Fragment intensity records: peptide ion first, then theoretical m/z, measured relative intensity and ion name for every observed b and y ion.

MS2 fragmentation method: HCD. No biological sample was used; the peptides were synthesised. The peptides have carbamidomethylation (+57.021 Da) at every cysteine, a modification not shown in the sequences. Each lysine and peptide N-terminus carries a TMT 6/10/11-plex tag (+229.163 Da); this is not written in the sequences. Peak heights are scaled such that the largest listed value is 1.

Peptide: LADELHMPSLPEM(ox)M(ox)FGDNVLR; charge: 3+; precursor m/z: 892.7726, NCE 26
m/z=175.119; ab=0.060; ion=y(1)
m/z=288.203; ab=0.020; ion=y(2)
m/z=343.254; ab=0.020; ion=b(1)
m/z=454.756; ab=1.000; ion=b(6)^2
m/z=501.314; ab=0.110; ion=y(4)
m/z=520.276; ab=0.540; ion=b(7)^2
m/z=529.318; ab=0.080; ion=b(3)
m/z=568.802; ab=0.040; ion=b(8)^2
m/z=612.318; ab=0.190; ion=b(9)^2
m/z=658.361; ab=0.130; ion=b(4)
m/z=668.860; ab=0.300; ion=b(10)^2
m/z=670.802; ab=0.300; ion=y(11)^2
m/z=673.363; ab=0.040; ion=y(6)
m/z=717.387; ab=0.010; ion=b(11)^2
m/z=727.344; ab=0.050; ion=y(12)^2
m/z=771.445; ab=0.360; ion=b(5)
m/z=781.908; ab=0.040; ion=b(12)^2
m/z=819.387; ab=0.370; ion=y(14)^2
m/z=855.426; ab=0.030; ion=b(13)^2
m/z=884.907; ab=0.100; ion=y(15)^2
m/z=908.504; ab=0.300; ion=b(6)
m/z=928.943; ab=0.020; ion=b(14)^2
m/z=953.436; ab=0.030; ion=y(16)^2
m/z=967.467; ab=0.020; ion=y(8)
m/z=1002.478; ab=0.020; ion=b(15)^2
m/z=1009.978; ab=0.030; ion=y(17)^2
m/z=1039.544; ab=0.320; ion=b(7)
m/z=1074.500; ab=0.020; ion=y(18)^2
m/z=1088.502; ab=0.040; ion=b(17)^2
m/z=1114.502; ab=0.030; ion=y(9)
m/z=1223.629; ab=0.020; ion=b(9)
m/z=1243.545; ab=0.010; ion=y(10)
m/z=1251.599; ab=0.020; ion=b(20)^2
m/z=1336.713; ab=0.050; ion=b(10)
m/z=1340.597; ab=0.310; ion=y(11)
m/z=1453.681; ab=0.010; ion=y(12)
m/z=1540.713; ab=0.020; ion=y(13)
m/z=1637.766; ab=0.140; ion=y(14)
m/z=1768.807; ab=0.010; ion=y(15)

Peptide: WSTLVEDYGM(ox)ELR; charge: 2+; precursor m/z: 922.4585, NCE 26
m/z=175.119; ab=0.180; ion=y(1)
m/z=288.203; ab=0.260; ion=y(2)
m/z=416.250; ab=0.320; ion=b(1)
m/z=417.246; ab=0.060; ion=y(3)
m/z=503.282; ab=0.130; ion=b(2)
m/z=564.281; ab=0.020; ion=y(4)
m/z=604.329; ab=0.140; ion=b(3)
m/z=621.302; ab=0.040; ion=y(5)
m/z=717.413; ab=0.210; ion=b(4)
m/z=784.366; ab=0.880; ion=y(6)
m/z=816.482; ab=0.210; ion=b(5)
m/z=899.393; ab=0.110; ion=y(7)
m/z=945.524; ab=0.210; ion=b(6)
m/z=1028.435; ab=0.130; ion=y(8)
m/z=1060.551; ab=1.000; ion=b(7)
m/z=1127.504; ab=0.110; ion=y(9)
m/z=1223.615; ab=0.070; ion=b(8)
m/z=1240.588; ab=0.050; ion=y(10)
m/z=1280.636; ab=0.040; ion=b(9)
m/z=1341.635; ab=0.070; ion=y(11)
m/z=1427.671; ab=0.030; ion=b(10)
m/z=1428.667; ab=0.220; ion=y(12)
m/z=1556.714; ab=0.090; ion=b(11)
m/z=1669.798; ab=0.040; ion=b(12)

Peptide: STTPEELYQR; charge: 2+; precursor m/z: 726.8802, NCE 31
m/z=175.119; ab=0.571; ion=y(1)
m/z=317.202; ab=0.286; ion=b(1)
m/z=418.250; ab=0.286; ion=b(2)
m/z=519.298; ab=0.714; ion=b(3)
m/z=579.325; ab=0.571; ion=y(4)
m/z=708.367; ab=0.428; ion=y(5)
m/z=745.393; ab=0.428; ion=b(5)
m/z=874.436; ab=1.000; ion=b(6)
m/z=934.463; ab=0.714; ion=y(7)
m/z=987.520; ab=0.571; ion=b(7)
m/z=1035.510; ab=0.286; ion=y(8)
m/z=1136.558; ab=0.428; ion=y(9)
m/z=1150.583; ab=0.428; ion=b(8)
m/z=1278.641; ab=0.286; ion=b(9)

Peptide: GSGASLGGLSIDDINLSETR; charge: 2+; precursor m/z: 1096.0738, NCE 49
m/z=175.119; ab=0.820; ion=y(1)
m/z=276.167; ab=0.750; ion=y(2)
m/z=287.192; ab=0.430; ion=b(1)
m/z=374.224; ab=0.450; ion=b(2)
m/z=405.209; ab=0.070; ion=y(3)
m/z=431.245; ab=0.800; ion=b(3)
m/z=492.241; ab=0.120; ion=y(4)
m/z=502.282; ab=0.910; ion=b(4)
m/z=588.299; ab=0.100; ion=y(10)^2
m/z=589.314; ab=1.000; ion=b(5)
m/z=605.325; ab=0.100; ion=y(5)
m/z=702.398; ab=0.250; ion=b(6)
m/z=719.368; ab=0.060; ion=y(6)
m/z=759.420; ab=0.460; ion=b(7)
m/z=816.441; ab=0.840; ion=b(8)
m/z=832.452; ab=0.310; ion=y(7)
m/z=929.525; ab=0.170; ion=b(9)
m/z=947.479; ab=0.110; ion=y(8)
m/z=1016.557; ab=0.080; ion=b(10)
m/z=1244.668; ab=0.040; ion=b(12)
m/z=1359.695; ab=0.040; ion=b(13)

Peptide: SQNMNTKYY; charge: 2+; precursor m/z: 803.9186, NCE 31
m/z=317.202; ab=0.230; ion=b(1)
m/z=345.145; ab=0.030; ion=y(2)
m/z=445.261; ab=0.210; ion=b(2)
m/z=559.304; ab=0.240; ion=b(3)
m/z=631.850; ab=0.900; ion=b(7)^2
m/z=690.344; ab=0.310; ion=b(4)
m/z=702.402; ab=0.190; ion=y(3)
m/z=713.382; ab=1.000; ion=b(8)^2
m/z=905.435; ab=0.180; ion=b(6)
m/z=917.493; ab=0.330; ion=y(5)
m/z=1048.533; ab=0.220; ion=y(6)
m/z=1162.576; ab=0.270; ion=y(7)
m/z=1290.635; ab=0.250; ion=y(8)

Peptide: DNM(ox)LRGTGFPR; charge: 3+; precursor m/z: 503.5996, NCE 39
m/z=175.119; ab=0.450; ion=y(1)
m/z=210.124; ab=0.020; ion=y(3)^2
m/z=272.172; ab=0.190; ion=y(2)
m/z=289.158; ab=0.020; ion=y(5)^2
m/z=345.197; ab=0.450; ion=b(1)
m/z=395.720; ab=0.060; ion=y(7)^2
m/z=419.240; ab=0.080; ion=y(3)
m/z=438.234; ab=0.030; ion=b(5)^2
m/z=452.262; ab=0.230; ion=y(8)^2
m/z=459.240; ab=1.000; ion=b(2)
m/z=476.262; ab=0.630; ion=y(4)
m/z=517.269; ab=0.010; ion=b(7)^2
m/z=545.779; ab=0.160; ion=b(8)^2
m/z=577.309; ab=0.160; ion=y(5)
m/z=582.801; ab=0.110; ion=y(10)^2
m/z=606.275; ab=0.150; ion=b(3)
m/z=619.313; ab=0.220; ion=b(9)^2
m/z=634.331; ab=0.700; ion=y(6)
m/z=667.840; ab=0.040; ion=b(10)^2
m/z=719.360; ab=0.040; ion=b(4)

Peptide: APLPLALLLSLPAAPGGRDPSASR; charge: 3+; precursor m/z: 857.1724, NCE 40
m/z=175.119; ab=0.110; ion=y(1)
m/z=262.151; ab=0.010; ion=y(2)
m/z=301.207; ab=0.340; ion=b(1)
m/z=333.188; ab=0.010; ion=y(3)
m/z=398.260; ab=0.090; ion=b(2)
m/z=500.252; ab=0.090; ion=y(10)^2
m/z=511.344; ab=0.260; ion=b(3)
m/z=517.273; ab=1.000; ion=y(5)
m/z=535.771; ab=0.020; ion=y(11)^2
m/z=619.815; ab=0.100; ion=y(13)^2
m/z=632.300; ab=0.030; ion=y(6)
m/z=676.357; ab=0.020; ion=y(14)^2
m/z=719.873; ab=0.030; ion=y(15)^2
m/z=721.481; ab=0.110; ion=b(5)
m/z=776.416; ab=0.030; ion=y(16)^2
m/z=792.518; ab=0.340; ion=b(6)
m/z=832.958; ab=0.040; ion=y(17)^2
m/z=889.500; ab=0.020; ion=y(18)^2
m/z=905.602; ab=0.190; ion=b(7)
m/z=925.018; ab=0.030; ion=y(19)^2
m/z=999.497; ab=0.040; ion=y(10)
m/z=1018.686; ab=0.080; ion=b(8)
m/z=1027.122; ab=0.100; ion=b(19)^2
m/z=1030.087; ab=0.090; ion=y(21)^2
m/z=1070.534; ab=0.010; ion=y(11)
m/z=1086.629; ab=0.010; ion=y(22)^2
m/z=1131.770; ab=0.030; ion=b(9)
m/z=1135.155; ab=0.110; ion=y(23)^2
m/z=1198.199; ab=0.010; ion=b(23)^2
m/z=1218.802; ab=0.020; ion=b(10)
m/z=1238.624; ab=0.110; ion=y(13)
m/z=1351.708; ab=0.010; ion=y(14)
m/z=1438.740; ab=0.020; ion=y(15)
m/z=1551.824; ab=0.020; ion=y(16)

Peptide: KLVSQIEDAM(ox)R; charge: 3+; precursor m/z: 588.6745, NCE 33
m/z=175.119; ab=0.280; ion=y(1)
m/z=294.218; ab=0.200; ion=b(1)^2
m/z=350.760; ab=0.370; ion=b(2)^2
m/z=393.191; ab=0.260; ion=y(3)
m/z=400.294; ab=0.490; ion=b(3)^2
m/z=443.810; ab=0.180; ion=b(4)^2
m/z=507.839; ab=0.500; ion=b(5)^2
m/z=508.218; ab=0.040; ion=y(4)
m/z=564.381; ab=0.290; ion=b(6)^2
m/z=587.428; ab=0.050; ion=b(1)
m/z=628.903; ab=0.250; ion=b(7)^2
m/z=637.261; ab=0.060; ion=y(5)
m/z=686.416; ab=1.000; ion=b(8)^2
m/z=700.512; ab=0.030; ion=b(2)
m/z=721.935; ab=0.240; ion=b(9)^2
m/z=750.345; ab=0.030; ion=y(6)
m/z=795.452; ab=0.050; ion=b(10)^2
m/z=799.581; ab=0.040; ion=b(3)
m/z=886.613; ab=0.030; ion=b(4)
m/z=965.436; ab=0.070; ion=y(8)
m/z=1014.671; ab=0.030; ion=b(5)

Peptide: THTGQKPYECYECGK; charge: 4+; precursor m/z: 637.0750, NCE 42
m/z=217.152; ab=0.010; ion=y(2)^2
m/z=234.642; ab=0.090; ion=b(2)^2
m/z=285.166; ab=0.100; ion=b(3)^2
m/z=297.168; ab=0.070; ion=y(3)^2
m/z=313.677; ab=0.050; ion=b(4)^2
m/z=331.218; ab=0.190; ion=b(1)
m/z=371.226; ab=0.430; ion=b(6)^3
m/z=376.276; ab=0.240; ion=y(1)
m/z=377.706; ab=0.140; ion=b(5)^2
m/z=403.577; ab=0.080; ion=b(7)^3
m/z=433.297; ab=0.910; ion=y(2)
m/z=457.931; ab=0.080; ion=b(8)^3
m/z=468.277; ab=0.240; ion=b(2)
m/z=500.945; ab=0.150; ion=b(9)^3
m/z=554.289; ab=0.030; ion=b(10)^3
m/z=556.335; ab=1.000; ion=b(6)^2
m/z=569.324; ab=0.080; ion=b(3)
m/z=593.328; ab=0.870; ion=y(3)
m/z=604.861; ab=0.040; ion=b(7)^2
m/z=626.346; ab=0.100; ion=b(4)
m/z=686.393; ab=0.110; ion=b(8)^2
m/z=722.370; ab=0.320; ion=y(4)
m/z=750.914; ab=0.230; ion=b(9)^2
m/z=754.405; ab=0.100; ion=b(5)
m/z=830.930; ab=0.070; ion=b(10)^2
m/z=885.434; ab=0.060; ion=y(5)
m/z=1045.464; ab=0.030; ion=y(6)

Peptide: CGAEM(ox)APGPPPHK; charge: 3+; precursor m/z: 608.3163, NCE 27
m/z=257.171; ab=0.020; ion=y(2)^2
m/z=305.697; ab=0.060; ion=y(3)^2
m/z=354.224; ab=0.200; ion=y(4)^2
m/z=376.276; ab=0.100; ion=y(1)
m/z=390.201; ab=0.030; ion=b(1)
m/z=402.750; ab=0.900; ion=y(5)^2
m/z=431.261; ab=0.050; ion=y(6)^2
m/z=479.787; ab=1.000; ion=y(7)^2
m/z=513.335; ab=0.070; ion=y(2)
m/z=515.306; ab=0.080; ion=y(8)^2
m/z=518.259; ab=0.060; ion=b(3)
m/z=588.823; ab=0.060; ion=y(9)^2
m/z=610.387; ab=0.330; ion=y(3)
m/z=647.302; ab=0.120; ion=b(4)
m/z=707.440; ab=0.450; ion=y(4)
m/z=717.374; ab=0.030; ion=y(12)^2
m/z=724.337; ab=0.030; ion=b(12)^2
m/z=794.337; ab=0.110; ion=b(5)
m/z=804.493; ab=0.110; ion=y(5)
m/z=861.514; ab=0.080; ion=y(6)
m/z=865.375; ab=0.360; ion=b(6)
m/z=958.567; ab=0.080; ion=y(7)
m/z=1019.449; ab=0.250; ion=b(8)

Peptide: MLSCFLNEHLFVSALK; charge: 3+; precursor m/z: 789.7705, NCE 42
m/z=361.211; ab=0.320; ion=b(1)
m/z=376.276; ab=1.000; ion=y(1)
m/z=474.295; ab=0.320; ion=b(2)
m/z=489.360; ab=0.510; ion=y(2)
m/z=560.397; ab=0.360; ion=y(3)
m/z=561.327; ab=0.270; ion=b(3)
m/z=647.429; ab=0.830; ion=y(4)
m/z=681.331; ab=0.350; ion=b(9)^2
m/z=721.357; ab=0.790; ion=b(4)
m/z=737.873; ab=0.060; ion=b(10)^2
m/z=746.497; ab=0.480; ion=y(5)
m/z=868.426; ab=0.980; ion=b(5)
m/z=893.566; ab=0.580; ion=y(6)
m/z=981.510; ab=0.570; ion=b(6)
m/z=1006.650; ab=0.260; ion=y(7)
m/z=1095.553; ab=0.520; ion=b(7)
m/z=1143.709; ab=0.030; ion=y(8)
m/z=1224.595; ab=0.660; ion=b(8)

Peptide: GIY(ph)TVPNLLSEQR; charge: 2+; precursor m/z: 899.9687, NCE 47
m/z=175.119; ab=0.710; ion=y(1)
m/z=287.192; ab=1.000; ion=b(1)
m/z=303.178; ab=0.720; ion=y(2)
m/z=400.276; ab=0.770; ion=b(2)
m/z=432.220; ab=0.070; ion=y(3)
m/z=519.252; ab=0.150; ion=y(4)
m/z=632.336; ab=0.090; ion=y(5)
m/z=643.305; ab=0.430; ion=b(3)
m/z=700.334; ab=0.130; ion=y(11)^2
m/z=744.353; ab=0.460; ion=b(4)
m/z=745.420; ab=0.090; ion=y(6)
m/z=843.422; ab=0.330; ion=b(5)
m/z=859.463; ab=0.020; ion=y(7)
m/z=940.474; ab=0.020; ion=b(6)
m/z=956.516; ab=0.280; ion=y(8)
m/z=1054.517; ab=0.080; ion=b(7)
m/z=1156.632; ab=0.050; ion=y(10)

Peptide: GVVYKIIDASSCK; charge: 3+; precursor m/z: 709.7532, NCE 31
m/z=376.276; ab=0.040; ion=y(1)
m/z=386.260; ab=0.040; ion=b(2)
m/z=503.328; ab=0.080; ion=b(5)^2
m/z=559.871; ab=0.120; ion=b(6)^2
m/z=616.413; ab=0.120; ion=b(7)^2
m/z=623.338; ab=0.040; ion=y(3)
m/z=673.926; ab=0.560; ion=b(8)^2
m/z=709.445; ab=1.000; ion=b(9)^2
m/z=781.408; ab=0.280; ion=y(5)
m/z=821.966; ab=0.040; ion=y(10)^2
m/z=871.500; ab=0.040; ion=y(11)^2
m/z=896.435; ab=0.120; ion=y(6)
m/z=1009.519; ab=0.080; ion=y(7)

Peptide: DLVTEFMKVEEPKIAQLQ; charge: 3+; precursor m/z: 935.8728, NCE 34
m/z=147.076; ab=0.020; ion=y(1)
m/z=260.160; ab=0.010; ion=y(2)
m/z=345.197; ab=0.090; ion=b(1)
m/z=458.281; ab=0.060; ion=b(2)
m/z=557.350; ab=0.070; ion=b(3)
m/z=658.397; ab=0.020; ion=b(4)
m/z=711.907; ab=0.080; ion=b(8)^2
m/z=761.441; ab=0.060; ion=b(9)^2
m/z=787.440; ab=0.060; ion=b(5)
m/z=825.962; ab=0.090; ion=b(10)^2
m/z=871.035; ab=0.010; ion=y(11)^2
m/z=890.484; ab=0.130; ion=b(11)^2
m/z=929.598; ab=0.010; ion=y(6)
m/z=934.508; ab=0.040; ion=b(6)
m/z=936.555; ab=1.000; ion=y(12)^2
m/z=939.010; ab=0.010; ion=b(12)^2
m/z=1010.089; ab=0.030; ion=y(13)^2
m/z=1026.651; ab=0.090; ion=y(7)
m/z=1065.549; ab=0.030; ion=b(7)
m/z=1117.639; ab=0.020; ion=b(13)^2
m/z=1125.134; ab=0.030; ion=y(15)^2
m/z=1155.693; ab=0.020; ion=y(8)
m/z=1174.181; ab=0.010; ion=b(14)^2
m/z=1174.669; ab=0.020; ion=y(16)^2
m/z=1209.700; ab=0.020; ion=b(15)^2
m/z=1231.211; ab=0.010; ion=y(17)^2
m/z=1273.729; ab=0.020; ion=b(16)^2
m/z=1284.736; ab=0.020; ion=y(9)
m/z=1383.804; ab=0.020; ion=y(10)